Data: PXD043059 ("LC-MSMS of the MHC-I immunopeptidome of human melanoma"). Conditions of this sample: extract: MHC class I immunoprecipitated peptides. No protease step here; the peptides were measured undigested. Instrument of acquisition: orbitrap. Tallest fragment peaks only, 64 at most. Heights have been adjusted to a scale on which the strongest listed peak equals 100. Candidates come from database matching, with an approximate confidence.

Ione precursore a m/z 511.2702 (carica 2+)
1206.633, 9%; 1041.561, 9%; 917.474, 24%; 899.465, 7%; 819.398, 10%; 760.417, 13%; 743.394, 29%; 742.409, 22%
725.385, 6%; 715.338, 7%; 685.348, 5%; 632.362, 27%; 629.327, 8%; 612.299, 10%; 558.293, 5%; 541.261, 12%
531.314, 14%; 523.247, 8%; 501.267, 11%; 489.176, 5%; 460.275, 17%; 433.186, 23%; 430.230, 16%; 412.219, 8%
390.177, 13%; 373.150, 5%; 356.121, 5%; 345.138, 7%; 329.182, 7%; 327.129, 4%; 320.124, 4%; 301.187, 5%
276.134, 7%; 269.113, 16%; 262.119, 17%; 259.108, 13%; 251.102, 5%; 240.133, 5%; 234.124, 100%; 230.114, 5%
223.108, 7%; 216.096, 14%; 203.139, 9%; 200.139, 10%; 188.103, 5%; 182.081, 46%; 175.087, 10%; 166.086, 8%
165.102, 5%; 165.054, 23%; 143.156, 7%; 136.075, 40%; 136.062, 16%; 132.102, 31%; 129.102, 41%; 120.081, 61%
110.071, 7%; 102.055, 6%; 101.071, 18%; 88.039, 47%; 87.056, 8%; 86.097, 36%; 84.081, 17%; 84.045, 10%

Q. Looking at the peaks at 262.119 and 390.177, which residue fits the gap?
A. The residue matching the gap of 128.058 is glutamine (Q), residue mass 128.059.

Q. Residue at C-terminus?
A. L/I, that is, leucine or isoleucine.

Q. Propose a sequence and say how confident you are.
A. NFQTAKEAL
Conf.: 99%
Alternatives: none found

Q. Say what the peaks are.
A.
mz,ion
234.124,a2
120.081,F immonium
86.097,L/I immonium
132.102,y1
743.394,y7-NH3
632.362,y6
742.409,y7-H2O
101.071,Q immonium
262.119,b2
460.275,y4
84.081,K-NH3 immonium
430.230,int. TAKE
531.314,y5
390.177,b3
760.417,y7
84.045,E-H2O immonium
200.139,int. AK
819.398,b7
203.139,y2
87.056,a1
329.182,int. AKE
276.134,int. FQ
102.055,E immonium
301.187,int. TAK
373.150,b3-NH3
230.114,int. QT

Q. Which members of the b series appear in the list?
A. b2, b3 and b7.

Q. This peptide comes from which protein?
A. Intermembrane lipid transfer protein VPS13C (VPS13C, Q709C8), residues 1721 to 1729.

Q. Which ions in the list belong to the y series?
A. y1, y2, y4, y5, y6 and y7.